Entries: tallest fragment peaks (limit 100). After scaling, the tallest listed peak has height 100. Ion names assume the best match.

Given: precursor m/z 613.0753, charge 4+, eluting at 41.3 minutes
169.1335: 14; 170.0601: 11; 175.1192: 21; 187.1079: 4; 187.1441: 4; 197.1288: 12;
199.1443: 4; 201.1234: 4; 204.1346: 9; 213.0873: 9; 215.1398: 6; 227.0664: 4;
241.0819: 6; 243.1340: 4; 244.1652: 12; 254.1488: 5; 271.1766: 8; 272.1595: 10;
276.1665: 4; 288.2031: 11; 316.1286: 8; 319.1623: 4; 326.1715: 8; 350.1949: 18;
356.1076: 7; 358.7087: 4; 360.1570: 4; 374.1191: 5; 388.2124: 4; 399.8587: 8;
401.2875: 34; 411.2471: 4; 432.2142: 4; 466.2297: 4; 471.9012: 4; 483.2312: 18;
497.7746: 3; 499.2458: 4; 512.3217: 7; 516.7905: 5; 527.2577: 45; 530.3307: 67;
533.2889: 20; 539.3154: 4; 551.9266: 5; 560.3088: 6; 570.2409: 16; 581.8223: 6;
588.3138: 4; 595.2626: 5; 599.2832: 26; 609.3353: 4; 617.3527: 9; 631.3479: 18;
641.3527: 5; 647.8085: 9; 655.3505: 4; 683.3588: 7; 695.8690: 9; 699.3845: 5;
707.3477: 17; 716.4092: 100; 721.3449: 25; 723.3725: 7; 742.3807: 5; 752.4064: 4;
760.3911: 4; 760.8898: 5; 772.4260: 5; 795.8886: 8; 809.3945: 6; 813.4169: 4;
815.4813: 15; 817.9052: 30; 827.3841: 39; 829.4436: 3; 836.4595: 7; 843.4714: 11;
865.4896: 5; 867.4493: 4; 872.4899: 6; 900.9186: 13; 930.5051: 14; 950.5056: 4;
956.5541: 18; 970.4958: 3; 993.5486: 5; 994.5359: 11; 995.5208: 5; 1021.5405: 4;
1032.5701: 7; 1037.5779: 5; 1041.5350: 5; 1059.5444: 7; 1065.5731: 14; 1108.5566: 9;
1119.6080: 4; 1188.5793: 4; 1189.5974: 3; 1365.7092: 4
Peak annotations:
y1 +R 175.1192
y2 +L 288.2031
y3 +I 401.2875
y4 +E 530.3307
y5 +W 716.4092
y5++ 358.7087
y6 +V 815.4813
y7 +D 930.5051
y8 +E 1059.5444
b4 527.2577
b6 +PK 752.4064
b7 +L 865.4896
b8 +E 994.5359
b8++ 497.7746
b9 +A 1065.5731
b9++ 533.2889
b10+++ +P 388.2124
b11++ +V 631.3479
b12++ +E 695.8690
b13++ +E 760.3911
b14++ +D 817.9052
y2-NH3 271.1766
y4-H2O 512.3217
y5-NH3 699.3845
y5-NH3++ 350.1949
y8-H2O 1041.5350
b14-NH3++ 809.3945
a9 1037.5779
internal PV-CO 169.1335
internal PV 197.1288
internal DP 213.0873
internal LE-CO 215.1398
internal LE 243.1340
internal WE 316.1286
internal PVE 326.1715
internal EED-H2O 356.1076
internal EED 374.1191
internal PKLEA 539.3154
internal PVEED 570.2409
b13++ isotope 760.8898
Rank 1: [+57.0215]-TPRDPKLEAPVEEDVWEILR
Estimated probability: 60%

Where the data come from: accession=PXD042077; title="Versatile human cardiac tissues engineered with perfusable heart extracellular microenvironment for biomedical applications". The sample material stems from Sus scrofa domesticus. The sample: material: decellularized heart extracellular matrix hydrogel. The enzyme used for digestion was trypsin. Mass spectrometer: Q Exactive HF. Fragmentation method: HCD.